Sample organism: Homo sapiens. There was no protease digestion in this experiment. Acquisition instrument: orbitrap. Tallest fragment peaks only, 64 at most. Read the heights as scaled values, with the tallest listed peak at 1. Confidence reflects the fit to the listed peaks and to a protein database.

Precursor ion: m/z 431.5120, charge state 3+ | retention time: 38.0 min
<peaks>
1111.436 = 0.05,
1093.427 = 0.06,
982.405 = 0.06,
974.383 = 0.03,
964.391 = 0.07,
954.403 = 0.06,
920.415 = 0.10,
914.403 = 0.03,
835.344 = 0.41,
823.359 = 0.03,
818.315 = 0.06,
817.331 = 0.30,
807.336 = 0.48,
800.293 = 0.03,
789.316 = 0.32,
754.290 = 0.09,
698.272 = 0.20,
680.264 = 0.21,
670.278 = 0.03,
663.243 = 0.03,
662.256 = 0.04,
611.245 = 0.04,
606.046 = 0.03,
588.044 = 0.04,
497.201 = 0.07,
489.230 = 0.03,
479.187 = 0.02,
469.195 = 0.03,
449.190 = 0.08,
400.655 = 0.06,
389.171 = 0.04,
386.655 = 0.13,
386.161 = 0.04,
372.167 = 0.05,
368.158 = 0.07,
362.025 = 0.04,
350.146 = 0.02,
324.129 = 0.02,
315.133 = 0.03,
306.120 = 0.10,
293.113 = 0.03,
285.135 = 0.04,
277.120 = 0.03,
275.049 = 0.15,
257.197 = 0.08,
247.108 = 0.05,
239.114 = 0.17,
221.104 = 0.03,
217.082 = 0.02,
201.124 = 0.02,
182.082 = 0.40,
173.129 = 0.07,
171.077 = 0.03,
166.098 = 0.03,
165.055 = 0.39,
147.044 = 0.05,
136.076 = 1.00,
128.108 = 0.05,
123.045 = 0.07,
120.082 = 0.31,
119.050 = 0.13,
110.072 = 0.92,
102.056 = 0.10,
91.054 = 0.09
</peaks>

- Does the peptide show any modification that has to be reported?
  No reportable modification.

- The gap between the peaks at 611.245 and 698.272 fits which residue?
  Observed 87.027, residue mass 87.032, matched to serine (S).

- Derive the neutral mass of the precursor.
  1291.514 Da, where the mass equals 3 times (m/z − 1.00728).

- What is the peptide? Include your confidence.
  HTEENSHFEY
Reliability: high, 99%

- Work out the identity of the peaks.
  136.076: imm Y
110.072: imm H
182.082: y1
120.082: imm F
817.331: b7-18
680.264: b6-18
698.272: b6
239.114: b2
102.056: imm E
497.201: b4
368.158: b3
964.391: b8-18
1093.427: b9-18
982.405: b8
954.403: a8
818.315: b7-17
372.167: int SHF
611.245: b5
285.135: int HF
670.278: a6
293.113: y2-18
277.120: int FE
221.104: b2-18
479.187: b4-18
350.146: b3-18